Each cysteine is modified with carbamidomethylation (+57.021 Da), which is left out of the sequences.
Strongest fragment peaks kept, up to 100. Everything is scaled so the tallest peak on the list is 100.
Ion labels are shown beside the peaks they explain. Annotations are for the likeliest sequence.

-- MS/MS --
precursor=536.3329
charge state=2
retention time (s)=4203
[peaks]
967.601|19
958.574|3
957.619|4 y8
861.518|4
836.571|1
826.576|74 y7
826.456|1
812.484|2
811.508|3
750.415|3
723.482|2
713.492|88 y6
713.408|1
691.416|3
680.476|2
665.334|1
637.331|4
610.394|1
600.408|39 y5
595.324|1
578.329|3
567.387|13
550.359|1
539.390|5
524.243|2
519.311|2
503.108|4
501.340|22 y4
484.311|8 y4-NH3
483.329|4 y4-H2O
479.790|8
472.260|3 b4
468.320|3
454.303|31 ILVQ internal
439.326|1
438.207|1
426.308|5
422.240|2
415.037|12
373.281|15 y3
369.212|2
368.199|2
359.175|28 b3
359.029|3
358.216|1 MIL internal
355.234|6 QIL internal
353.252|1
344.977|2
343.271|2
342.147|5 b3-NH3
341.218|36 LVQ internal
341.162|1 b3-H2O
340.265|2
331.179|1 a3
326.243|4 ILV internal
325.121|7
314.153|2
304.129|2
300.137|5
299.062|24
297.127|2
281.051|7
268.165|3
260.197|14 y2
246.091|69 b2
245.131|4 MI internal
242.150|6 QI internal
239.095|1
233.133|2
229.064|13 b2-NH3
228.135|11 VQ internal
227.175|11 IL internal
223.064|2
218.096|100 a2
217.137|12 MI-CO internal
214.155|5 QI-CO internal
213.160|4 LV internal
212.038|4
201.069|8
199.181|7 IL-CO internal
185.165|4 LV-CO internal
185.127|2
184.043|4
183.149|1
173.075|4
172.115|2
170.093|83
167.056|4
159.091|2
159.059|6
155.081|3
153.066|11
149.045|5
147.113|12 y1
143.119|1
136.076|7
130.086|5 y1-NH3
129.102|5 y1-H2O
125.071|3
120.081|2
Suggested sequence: NMILVQILK (99%)
Modifications: none | Formula: C49H90N12O12S | Calculated mass: 1070.6522 Da | Share of listed intensity explained: 66% | Bond coverage: 8 of 8 | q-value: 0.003 | Protein match: Exportin-1 (XPO1, O14980) | Neutral mass: 1070.651 Da

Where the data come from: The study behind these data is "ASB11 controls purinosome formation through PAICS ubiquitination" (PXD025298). The sample analysed here came from Homo sapiens. Sample conditions: material: kidney cells; treatment: proteasome inhibitor MG132; dose: 1 mM; time: 16 hours; medium: SILAC DMEM with 10% dialyzed fetal bovine serum; extract: K-ε-GG ubiquitin remnant peptide enrichment; method: SILAC (heavy Arg10/Lys6 vs light), Orbitrap Elite; silac mix: ASB11 overexpression (heavy) vs empty vector (light). The digesting enzyme was trypsin. Fragmented by HCD.